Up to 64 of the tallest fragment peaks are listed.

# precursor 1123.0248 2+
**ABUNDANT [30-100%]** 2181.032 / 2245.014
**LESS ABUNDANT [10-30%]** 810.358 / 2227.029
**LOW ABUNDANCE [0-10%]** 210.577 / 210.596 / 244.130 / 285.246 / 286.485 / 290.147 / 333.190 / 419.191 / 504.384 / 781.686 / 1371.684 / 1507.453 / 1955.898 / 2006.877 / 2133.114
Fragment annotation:
- 810.358: y6
- 290.147: y2
- 419.191: y3
- 1955.898: b17
- 244.130: b3
Possible identities:
* AATLGFVDLM[+15.9949]REDYVEEDR (confidence 60%)

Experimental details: Species in the dataset: Synechococcus sp. and Picosynechococcus sp. PCC 7002. Sample details: strain: PCC 7002; material: cells; medium: A+ medium, 37 °C, continuous light; treatment: biotin-phenol 2.5 mM 30 min then H2O2 10 mM 1 min (APEX2 labelling); extract: streptavidin enrichment of biotinylated proteins, on-bead trypsin digest. Proteolysis was carried out with trypsin. Instrument = Q Exactive HF-X. The software merged each recognised isotope cluster into one peak at charge 1.